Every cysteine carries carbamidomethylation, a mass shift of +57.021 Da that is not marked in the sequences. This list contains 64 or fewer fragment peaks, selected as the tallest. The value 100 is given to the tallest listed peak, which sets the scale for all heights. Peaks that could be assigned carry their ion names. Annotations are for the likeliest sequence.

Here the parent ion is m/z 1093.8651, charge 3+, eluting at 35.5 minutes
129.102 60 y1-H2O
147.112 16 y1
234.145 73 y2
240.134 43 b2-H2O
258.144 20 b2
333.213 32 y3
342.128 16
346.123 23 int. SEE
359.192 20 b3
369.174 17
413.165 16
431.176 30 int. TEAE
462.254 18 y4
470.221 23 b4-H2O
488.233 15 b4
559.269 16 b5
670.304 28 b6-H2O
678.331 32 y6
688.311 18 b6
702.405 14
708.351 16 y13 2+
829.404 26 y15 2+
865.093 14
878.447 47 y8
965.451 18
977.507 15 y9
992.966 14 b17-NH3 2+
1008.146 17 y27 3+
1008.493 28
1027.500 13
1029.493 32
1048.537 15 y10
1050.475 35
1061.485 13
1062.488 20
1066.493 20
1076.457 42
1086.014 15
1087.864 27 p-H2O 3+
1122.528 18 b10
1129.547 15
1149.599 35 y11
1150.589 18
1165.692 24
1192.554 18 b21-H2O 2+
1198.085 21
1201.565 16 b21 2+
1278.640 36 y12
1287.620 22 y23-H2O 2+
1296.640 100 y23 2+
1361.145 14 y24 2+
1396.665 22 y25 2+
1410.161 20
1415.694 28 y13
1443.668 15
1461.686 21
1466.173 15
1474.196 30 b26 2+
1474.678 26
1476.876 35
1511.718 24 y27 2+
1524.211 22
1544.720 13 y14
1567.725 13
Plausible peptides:
- EKTEAEPTHVNEEKLEHETAVTVSEEVSK (0.99)
Modifications: none | Share of listed intensity explained: 65% | From protein: A-kinase anchor protein 12 (AKAP12, Q02952) | Position in protein: 1344-1372 | Taxon: Homo sapiens | Observed mass: 3278.573 Da | Order not shown by the fragments: E1-K2, P7-V10, N11-K14, T22-V23, S24-E25

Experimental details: The sample was sourced from Homo sapiens. The sample: clinical group: histologically normal; time: fetal; material: testis; extract: basic reversed-phase peptide fractionation; method: basic reversed-phase fractionation, LTQ Orbitrap Elite; fraction: 03. Cleaved with trypsin. For these spectra the fragmentation method was HCD.